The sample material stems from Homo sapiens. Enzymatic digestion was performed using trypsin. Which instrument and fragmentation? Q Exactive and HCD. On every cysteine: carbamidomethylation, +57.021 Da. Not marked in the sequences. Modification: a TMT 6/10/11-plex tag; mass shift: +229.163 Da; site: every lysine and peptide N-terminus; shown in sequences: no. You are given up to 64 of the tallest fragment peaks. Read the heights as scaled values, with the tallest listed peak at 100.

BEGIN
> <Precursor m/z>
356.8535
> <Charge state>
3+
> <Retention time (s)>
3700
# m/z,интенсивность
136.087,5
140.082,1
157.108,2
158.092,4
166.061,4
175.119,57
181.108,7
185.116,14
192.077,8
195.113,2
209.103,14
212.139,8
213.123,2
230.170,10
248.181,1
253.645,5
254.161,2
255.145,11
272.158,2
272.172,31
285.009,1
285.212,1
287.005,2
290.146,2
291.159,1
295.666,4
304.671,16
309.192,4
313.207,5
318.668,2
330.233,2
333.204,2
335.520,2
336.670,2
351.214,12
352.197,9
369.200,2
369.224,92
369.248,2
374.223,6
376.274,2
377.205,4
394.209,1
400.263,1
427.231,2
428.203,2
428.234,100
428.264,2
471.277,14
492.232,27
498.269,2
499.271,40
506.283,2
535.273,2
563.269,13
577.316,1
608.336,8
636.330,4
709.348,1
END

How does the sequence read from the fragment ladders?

The precursor at m/z 356.8535 with charge 3+ has a neutral mass of 1067.539 Da.

y series, reading in from the C-terminus, initial value water plus a proton (19.018):
y1 175.119: +156.101 = R
y2 272.172: +97.053 = P
y3 369.224: +97.052 = P
y4 506.283: +137.059 = H
y5 577.316: +71.033 = A
Between the last y ion and the whole peptide (MH+): 491.23 = perhaps D + M(+15.99), or M + M, after taking off the terminal +229.16 (order unknown)

b series, read from the N-terminus, beginning at a proton (1.007):
b1 377.205: +376.198 = M(+15.99) with the terminal +229.16
b2 492.232: +115.027 = D
b3 563.269: +71.037 = A

The peptide matched here is M(+15.99)DAHPPR; its mass is calculated as 1067.539 Da.

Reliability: almost certain
Identified fragments:
- 175.12: y1
- 272.17: y2
- 369.22: y3
- 185.12: y3^2
- 506.28: y4
- 253.65: y4^2
- 577.32: y5
- 377.21: b1
- 492.23: b2
- 563.27: b3
- 157.11: y1-H2O
- 158.09: y1-NH3
- 254.16: y2-H2O
- 255.15: y2-NH3
- 351.21: y3-H2O
- 352.20: y3-NH3
- 428.23: b2-CH4SO
- 499.27: b3-CH4SO
- 636.33: b4-CH4SO
- 535.27: a3
- 335.52: p-CH4SO^3
- 181.11: internal AH-CO
- 195.11: internal PP
- 209.10: internal AH
- 230.17: whole tag